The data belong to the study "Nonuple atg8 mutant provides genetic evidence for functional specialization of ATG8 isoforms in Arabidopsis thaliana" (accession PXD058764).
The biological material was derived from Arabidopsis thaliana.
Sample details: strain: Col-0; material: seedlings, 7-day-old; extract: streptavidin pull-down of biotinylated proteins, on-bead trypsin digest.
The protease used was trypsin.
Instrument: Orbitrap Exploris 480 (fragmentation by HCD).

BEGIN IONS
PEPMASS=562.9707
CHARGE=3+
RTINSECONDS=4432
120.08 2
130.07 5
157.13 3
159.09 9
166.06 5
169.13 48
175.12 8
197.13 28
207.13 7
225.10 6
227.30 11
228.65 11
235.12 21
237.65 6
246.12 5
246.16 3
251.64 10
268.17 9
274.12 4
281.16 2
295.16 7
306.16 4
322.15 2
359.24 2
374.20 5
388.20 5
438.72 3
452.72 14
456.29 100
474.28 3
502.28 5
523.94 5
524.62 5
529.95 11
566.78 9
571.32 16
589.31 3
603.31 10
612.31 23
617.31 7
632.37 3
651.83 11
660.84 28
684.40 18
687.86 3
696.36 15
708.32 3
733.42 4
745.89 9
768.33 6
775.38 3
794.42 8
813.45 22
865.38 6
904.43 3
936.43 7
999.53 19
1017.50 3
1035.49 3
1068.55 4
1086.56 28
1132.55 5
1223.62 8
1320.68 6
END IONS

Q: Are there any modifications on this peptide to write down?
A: None to report.

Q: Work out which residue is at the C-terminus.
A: That is arginine (R).

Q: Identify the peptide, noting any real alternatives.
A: VPVAPHSWELDPIAR
Probability correct: 0.99
Close rivals: nothing close

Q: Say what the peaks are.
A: 159.09: immonium W, 169.13: a_2, 175.12: y_1, 197.13: b_2, 207.13: internal PH-CO, 225.10: internal HS, 228.65: y_4²⁺, 235.12: internal PH, 246.12: internal SW-CO, 246.16: y_2, 268.17: internal PVA, 274.12: internal SW, 306.16: internal APH, 322.15: internal PHS, 359.24: y_3, 456.29: y_4, 502.28: internal PVAPH, 529.95: y_14³⁺, 571.32: y_5, 589.31: internal PVAPHS, 603.31: y_10-H2O²⁺, 612.31: y_10²⁺, 651.83: y_11-H2O²⁺, 660.84: y_11²⁺, 684.40: y_6, 696.36: y_12²⁺, 745.89: y_13²⁺, 794.42: y_14²⁺, 813.45: y_7, 999.53: y_8, 1068.55: y_9-H2O, 1086.56: y_9, 1223.62: y_10, 1320.68: y_11